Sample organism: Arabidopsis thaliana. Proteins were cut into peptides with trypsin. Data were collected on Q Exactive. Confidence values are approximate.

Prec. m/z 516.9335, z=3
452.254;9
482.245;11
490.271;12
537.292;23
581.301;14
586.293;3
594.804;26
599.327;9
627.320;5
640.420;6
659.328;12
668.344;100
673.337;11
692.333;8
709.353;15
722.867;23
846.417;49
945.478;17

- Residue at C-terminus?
  Lysine, written K.

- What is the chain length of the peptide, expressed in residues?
  13 amino acid residues.

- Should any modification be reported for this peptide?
  No, there is none to report.

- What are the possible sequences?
  NVFDKVHQETFGK, probability 0.99

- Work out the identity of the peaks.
  452.254 y4
490.271 internal VFDK
537.292 y9^2+
581.301 y5
586.293 b5-H2O
594.804 y10^2+
659.328 y11-H2O^2+
668.344 y11^2+
673.337 b11^2+
692.333 y6-NH3
709.353 y6
846.417 y7
945.478 y8

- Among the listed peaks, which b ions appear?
  b11.

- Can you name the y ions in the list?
  y4, y5, y6, y7, y8, y9, y10 and y11.